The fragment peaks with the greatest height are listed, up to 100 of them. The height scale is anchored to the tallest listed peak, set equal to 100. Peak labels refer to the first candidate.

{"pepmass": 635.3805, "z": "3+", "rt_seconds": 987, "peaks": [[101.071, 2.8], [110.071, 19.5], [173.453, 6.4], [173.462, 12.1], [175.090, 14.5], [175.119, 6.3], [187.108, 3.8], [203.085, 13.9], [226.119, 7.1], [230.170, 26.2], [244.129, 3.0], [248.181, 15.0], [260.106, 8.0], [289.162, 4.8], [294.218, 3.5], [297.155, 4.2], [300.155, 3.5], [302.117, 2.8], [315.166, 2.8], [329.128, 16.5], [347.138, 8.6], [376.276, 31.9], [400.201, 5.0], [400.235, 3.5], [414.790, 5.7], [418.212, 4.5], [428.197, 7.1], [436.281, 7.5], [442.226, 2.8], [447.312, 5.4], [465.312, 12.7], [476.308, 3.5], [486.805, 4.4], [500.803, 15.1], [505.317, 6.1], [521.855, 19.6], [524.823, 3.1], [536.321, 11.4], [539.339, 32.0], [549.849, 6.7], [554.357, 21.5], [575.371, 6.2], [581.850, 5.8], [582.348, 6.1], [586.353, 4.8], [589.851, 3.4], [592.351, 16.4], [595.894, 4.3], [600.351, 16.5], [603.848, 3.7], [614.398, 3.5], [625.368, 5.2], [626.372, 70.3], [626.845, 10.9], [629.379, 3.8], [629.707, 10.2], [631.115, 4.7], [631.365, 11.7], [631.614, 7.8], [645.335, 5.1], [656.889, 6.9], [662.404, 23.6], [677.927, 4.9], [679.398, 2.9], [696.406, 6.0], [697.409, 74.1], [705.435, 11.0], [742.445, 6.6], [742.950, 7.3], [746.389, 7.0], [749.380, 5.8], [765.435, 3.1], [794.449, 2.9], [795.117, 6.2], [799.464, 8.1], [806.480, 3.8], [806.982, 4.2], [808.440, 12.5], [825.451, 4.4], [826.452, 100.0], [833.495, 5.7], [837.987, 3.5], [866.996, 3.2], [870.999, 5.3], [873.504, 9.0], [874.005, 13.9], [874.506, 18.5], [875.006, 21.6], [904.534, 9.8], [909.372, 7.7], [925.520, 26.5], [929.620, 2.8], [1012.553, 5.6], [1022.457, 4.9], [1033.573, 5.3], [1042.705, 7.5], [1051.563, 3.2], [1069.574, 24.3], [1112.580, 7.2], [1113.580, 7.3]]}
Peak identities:
Q immonium: 101.071
H immonium: 110.071
intact tag: 230.170
b1 2+: 294.218
y1: 376.276
b3 2+: 436.281
b4 2+: 500.803
y2: 505.317
b5 2+: 536.321
y3: 592.351
b6 2+: 600.351
parent-H2O 3+: 629.379
parent-NH3 3+: 629.707
b7 2+: 656.889
y4: 705.435
y5: 833.495
y6: 904.534
y7: 1033.573
Interpretation: [+229.1629]-K[+229.1629]FHEAQLSEK[+229.1629] (0.99)
Elemental formula: C78[13C]12H145N18[15N]3O23
Explained intensity: 19%
Cleavages seen: 8 of 9
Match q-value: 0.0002
Residues whose order the peaks leave open: F2-H3

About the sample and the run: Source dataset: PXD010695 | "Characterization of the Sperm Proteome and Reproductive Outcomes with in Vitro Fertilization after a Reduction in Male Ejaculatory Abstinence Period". Sampled organism(s): Homo sapiens. Recorded for this sample: material: sperm from semen; clinical group: normal. The peptides come from proteins digested with trypsin. Setup: Orbitrap Fusion, HCD.